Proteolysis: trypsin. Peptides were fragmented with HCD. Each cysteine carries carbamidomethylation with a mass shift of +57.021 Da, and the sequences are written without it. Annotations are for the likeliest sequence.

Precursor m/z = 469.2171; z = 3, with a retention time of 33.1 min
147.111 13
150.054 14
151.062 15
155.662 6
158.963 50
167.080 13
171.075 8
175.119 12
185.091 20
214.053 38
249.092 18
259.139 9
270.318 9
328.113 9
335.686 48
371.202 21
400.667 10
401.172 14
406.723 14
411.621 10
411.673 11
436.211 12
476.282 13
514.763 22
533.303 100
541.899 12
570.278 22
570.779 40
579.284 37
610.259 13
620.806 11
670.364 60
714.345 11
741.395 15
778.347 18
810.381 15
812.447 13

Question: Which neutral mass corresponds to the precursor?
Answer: 1404.629 Da, where the mass equals 3 times (m/z − 1.00728).

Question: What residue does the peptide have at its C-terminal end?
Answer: R, arginine.

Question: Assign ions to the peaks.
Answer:
175.12	y(1)
185.09	b(2)-CH4SO
249.09	b(2)
259.14	y(2)-NH3
335.69	y(6)²⁺
371.20	y(7)²⁺
406.72	y(8)²⁺
476.28	y(4)
514.76	y(10)²⁺
533.30	y(5)
570.28	y(11)-H2O²⁺
570.78	y(11)-NH3²⁺
579.28	y(11)²⁺
670.36	y(6)
741.40	y(7)
812.45	y(8)

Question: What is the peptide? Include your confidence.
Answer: TM(ox)ESEAAHGTVTR, confident

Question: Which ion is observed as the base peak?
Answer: m/z 533.303 is assigned as y(5), that is, the last 5 residues (GTVTR), charge 1+.

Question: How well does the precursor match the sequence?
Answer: Referenced to the computed m/z of 469.2174, the error is -0.6 ppm.

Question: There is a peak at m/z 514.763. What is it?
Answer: m/z 514.763: y(10)²⁺, the last 10 residues (SEAAHGTVTR), charge 2+.